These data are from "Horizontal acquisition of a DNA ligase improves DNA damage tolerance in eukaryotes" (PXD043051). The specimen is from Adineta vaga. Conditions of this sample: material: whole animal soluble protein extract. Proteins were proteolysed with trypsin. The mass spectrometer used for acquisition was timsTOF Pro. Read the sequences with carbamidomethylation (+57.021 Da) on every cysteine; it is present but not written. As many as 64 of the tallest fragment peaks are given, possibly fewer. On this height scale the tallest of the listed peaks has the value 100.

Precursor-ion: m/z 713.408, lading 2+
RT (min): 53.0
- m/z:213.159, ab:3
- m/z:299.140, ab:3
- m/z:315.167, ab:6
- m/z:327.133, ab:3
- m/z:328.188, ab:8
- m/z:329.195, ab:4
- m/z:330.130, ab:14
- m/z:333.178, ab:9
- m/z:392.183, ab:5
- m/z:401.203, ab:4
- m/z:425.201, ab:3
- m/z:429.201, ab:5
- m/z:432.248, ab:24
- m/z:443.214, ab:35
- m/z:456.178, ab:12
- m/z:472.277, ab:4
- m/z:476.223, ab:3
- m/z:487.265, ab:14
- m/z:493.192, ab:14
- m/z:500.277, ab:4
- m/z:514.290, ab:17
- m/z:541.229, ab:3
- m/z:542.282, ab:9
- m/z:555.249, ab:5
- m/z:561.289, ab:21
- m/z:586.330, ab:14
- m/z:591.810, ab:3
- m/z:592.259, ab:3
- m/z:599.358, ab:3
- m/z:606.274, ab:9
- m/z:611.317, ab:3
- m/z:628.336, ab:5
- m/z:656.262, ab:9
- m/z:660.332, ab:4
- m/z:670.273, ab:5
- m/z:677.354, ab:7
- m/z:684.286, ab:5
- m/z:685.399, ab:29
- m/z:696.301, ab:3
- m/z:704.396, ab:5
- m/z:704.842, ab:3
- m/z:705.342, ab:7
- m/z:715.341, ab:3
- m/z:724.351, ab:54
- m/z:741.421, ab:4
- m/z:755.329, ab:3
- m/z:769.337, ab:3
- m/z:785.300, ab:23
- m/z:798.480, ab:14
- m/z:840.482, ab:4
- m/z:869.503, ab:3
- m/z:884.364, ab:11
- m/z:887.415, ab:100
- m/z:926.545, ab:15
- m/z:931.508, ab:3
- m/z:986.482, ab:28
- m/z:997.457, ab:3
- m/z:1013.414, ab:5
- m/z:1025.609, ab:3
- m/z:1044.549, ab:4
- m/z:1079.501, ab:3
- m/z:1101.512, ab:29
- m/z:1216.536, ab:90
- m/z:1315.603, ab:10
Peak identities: 329.195 = y3 | 487.265 = y5 | 586.330 = y6 | 685.399 = y7 | 798.480 = y8 | 926.545 = y9 | 1025.609 = y10 | 401.203 = b4 | 500.277 = b5 | 628.336 = b6 | 741.421 = b7 | 840.482 = b8 | 472.277 = a5 | 704.396 = prec-H2O^2
Peptide call: LETGVQIVVGTPGR
Estimated confidence: near certain, 99%
Other possibilities: none close
Modified residues: none
Explained intensity: 16%
Cleavages seen: 7 of 13
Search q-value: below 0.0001
Precursor neutral mass: 1424.801 Da
Order not shown by the fragments: L1-G4, G10-T11, P12-R14